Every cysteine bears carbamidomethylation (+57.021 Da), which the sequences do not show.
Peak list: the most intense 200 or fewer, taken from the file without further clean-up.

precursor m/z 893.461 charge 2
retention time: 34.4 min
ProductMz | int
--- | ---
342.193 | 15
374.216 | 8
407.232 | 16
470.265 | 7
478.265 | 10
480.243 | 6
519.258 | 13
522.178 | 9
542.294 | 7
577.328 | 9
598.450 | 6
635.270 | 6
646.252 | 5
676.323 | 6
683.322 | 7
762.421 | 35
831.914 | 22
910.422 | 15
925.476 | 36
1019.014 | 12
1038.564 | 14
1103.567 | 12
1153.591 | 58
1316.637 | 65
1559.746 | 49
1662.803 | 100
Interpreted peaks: 407.232: y3+, 470.265: b4+, 478.265: y4+, 577.328: y5+, 762.421: y7+, 925.476: y8+, 1038.564: y9+, 1153.591: y10+, 1316.637: y11+, 1559.746: y13+
Leading candidate: LIDQYDLYGQVAYPK
Reliability: very strong
PTMs: none
Chemical formula: C84H124N18O25
Calculated monoisotopic mass: 1784.8985 Da
Explained intensity: 55%
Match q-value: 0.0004
Observed mass: 1784.907 Da

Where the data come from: Organism of origin: Arabidopsis thaliana. Experimental condition: material: rosette leaf, StrepTactin affinity eluate. The peptides result from digestion with trypsin. Instrument of acquisition: Q Exactive.